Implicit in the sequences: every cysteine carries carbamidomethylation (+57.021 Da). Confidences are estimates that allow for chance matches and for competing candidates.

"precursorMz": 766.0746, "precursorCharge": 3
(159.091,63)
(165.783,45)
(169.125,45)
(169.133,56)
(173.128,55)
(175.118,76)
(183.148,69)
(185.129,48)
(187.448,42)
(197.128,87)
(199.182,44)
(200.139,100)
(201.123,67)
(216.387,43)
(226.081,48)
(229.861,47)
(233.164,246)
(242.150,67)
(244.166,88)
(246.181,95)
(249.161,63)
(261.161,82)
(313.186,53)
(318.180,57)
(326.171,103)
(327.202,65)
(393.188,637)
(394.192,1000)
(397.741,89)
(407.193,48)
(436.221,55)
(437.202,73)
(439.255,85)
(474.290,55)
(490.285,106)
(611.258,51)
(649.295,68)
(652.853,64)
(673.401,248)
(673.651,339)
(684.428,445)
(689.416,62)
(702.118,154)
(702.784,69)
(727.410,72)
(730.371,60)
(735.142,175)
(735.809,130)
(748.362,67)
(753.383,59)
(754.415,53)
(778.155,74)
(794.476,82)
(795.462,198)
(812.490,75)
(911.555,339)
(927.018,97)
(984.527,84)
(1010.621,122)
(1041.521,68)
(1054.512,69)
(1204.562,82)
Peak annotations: 246.181 y2, 474.290 y4, 684.428 y6, 812.490 y7, 911.555 y8, 1010.621 y9, 261.161 b2, 1054.512 b11, 794.476 y7-H2O, 795.462 y7-NH3, 397.741 y7-H2O²⁺, 233.164 a2, 318.180 int LFG, 326.171 int PLD, 327.202 int VVQ, 439.255 int PLDL
Candidate sequences:
1. FLFGGLSGM(+15.99)GATMVVQPLDLVK - 55%
2. FLFGGLSGMGATM(+15.99)VVQPLDLVK - 35%
From protein: Mitochondrial 2-oxoglutarate/malate carrier protein (Dmel\CG1907, Q9VAJ9) | Species: Drosophila melanogaster | Neutral mass: 2295.202 Da

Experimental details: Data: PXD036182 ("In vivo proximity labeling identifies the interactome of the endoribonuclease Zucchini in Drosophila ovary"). This sample is of Drosophila melanogaster origin. Sample details: material: ovary; extract: streptavidin-enriched biotinylated peptides. Digestion enzyme: trypsin. MS2 spectra: HCD, acquired on Orbitrap Eclipse.